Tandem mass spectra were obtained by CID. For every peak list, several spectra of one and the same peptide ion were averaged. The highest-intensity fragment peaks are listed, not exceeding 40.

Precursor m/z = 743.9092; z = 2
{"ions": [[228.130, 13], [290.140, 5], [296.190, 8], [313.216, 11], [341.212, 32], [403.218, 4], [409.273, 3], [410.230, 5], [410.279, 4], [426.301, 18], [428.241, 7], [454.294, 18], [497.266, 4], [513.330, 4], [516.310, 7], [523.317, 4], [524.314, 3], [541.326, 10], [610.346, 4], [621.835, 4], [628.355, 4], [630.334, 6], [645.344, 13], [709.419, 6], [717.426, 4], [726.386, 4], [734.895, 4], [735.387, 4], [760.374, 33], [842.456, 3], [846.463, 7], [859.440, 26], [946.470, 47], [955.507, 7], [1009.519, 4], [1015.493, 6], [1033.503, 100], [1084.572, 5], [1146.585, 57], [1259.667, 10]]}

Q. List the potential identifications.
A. AGVILSSVDELIDR
How sure: 99%
Other contenders: none

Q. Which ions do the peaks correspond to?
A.
- 290.140: y2
- 403.218: y3
- 516.310: y4
- 645.344: y5
- 760.374: y6
- 859.440: y7
- 946.470: y8
- 1033.503: y9
- 1146.585: y10
- 1259.667: y11
- 630.334: y11^2
- 228.130: b3
- 341.212: b4
- 454.294: b5
- 541.326: b6
- 628.355: b7
- 842.456: b9
- 1084.572: b11
- 1015.493: y9-H2O
- 523.317: b6-H2O
- 610.346: b7-H2O
- 709.419: b8-H2O
- 313.216: a4
- 426.301: a5
- 513.330: a6
- 734.895: p-H2O^2
- 735.387: p-NH3^2

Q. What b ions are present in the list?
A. b3, b4, b5, b6, b7, b9 and b11.

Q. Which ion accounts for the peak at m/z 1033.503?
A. Ion: y9. m/z: 1033.503. Corresponds to the last 9 residues (SSVDELIDR), charge 1+.

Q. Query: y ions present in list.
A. y2, y3, y4, y5, y6, y7, y8, y9, y10 and y11.